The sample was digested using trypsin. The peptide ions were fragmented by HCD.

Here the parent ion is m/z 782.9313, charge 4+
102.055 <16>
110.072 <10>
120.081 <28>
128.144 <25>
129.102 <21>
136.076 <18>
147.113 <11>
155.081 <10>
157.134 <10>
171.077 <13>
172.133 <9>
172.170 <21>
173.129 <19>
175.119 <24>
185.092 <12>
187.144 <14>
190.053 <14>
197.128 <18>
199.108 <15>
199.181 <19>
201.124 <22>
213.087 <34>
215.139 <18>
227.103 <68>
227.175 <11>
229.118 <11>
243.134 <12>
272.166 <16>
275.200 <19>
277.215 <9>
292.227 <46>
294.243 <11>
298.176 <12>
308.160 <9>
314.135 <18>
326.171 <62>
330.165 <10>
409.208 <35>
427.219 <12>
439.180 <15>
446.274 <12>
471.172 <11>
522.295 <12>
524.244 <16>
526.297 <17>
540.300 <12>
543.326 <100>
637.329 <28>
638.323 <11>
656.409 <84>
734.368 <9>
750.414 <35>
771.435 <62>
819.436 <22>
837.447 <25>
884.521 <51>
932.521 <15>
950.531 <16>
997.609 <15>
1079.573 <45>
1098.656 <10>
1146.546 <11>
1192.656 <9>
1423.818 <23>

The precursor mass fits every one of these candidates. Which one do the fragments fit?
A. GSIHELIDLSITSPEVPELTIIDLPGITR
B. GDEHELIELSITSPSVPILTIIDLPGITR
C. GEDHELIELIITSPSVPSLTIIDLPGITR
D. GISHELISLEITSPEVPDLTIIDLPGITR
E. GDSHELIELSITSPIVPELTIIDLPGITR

Best fit: D
Number of matched b and y ions: 12 for A, 9 for B, 9 for C, 17 for D and 9 for E.

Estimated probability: 0.99
Peak identities: 175.12 (y1), 446.27 (y4), 543.33 (y5), 272.17 (y5 2+), 656.41 (y6), 771.44 (y7), 884.52 (y8), 997.61 (y9), 1098.66 (y10), 1423.82 (y13), 524.24 (b5), 637.33 (b6), 750.41 (b7), 837.45 (b8), 950.53 (b9), 1079.57 (b10), 1192.66 (b11), 526.30 (y5-NH3), 819.44 (b8-H2O), 932.52 (b9-H2O), 155.08 (internal PG), 173.13 (internal IS-CO), 185.09 (internal SP), 187.14 (internal IT-CO), 197.13 (internal VP), 199.11 (internal PE-CO), 199.18 (internal LI-CO), 201.12 (internal IS), 213.09 (internal PD), 215.14 (internal IT), 227.10 (internal PE), 227.18 (internal LI), 229.12 (internal EV), 243.13 (internal EL), 308.16 (internal PEV-H2O), 314.14 (internal SPE), 326.17 (internal PEV), 330.17 (internal SLE), 427.22 (internal PDLT), 540.30 (internal PDLTI), 102.06 (imm E), 110.07 (imm H)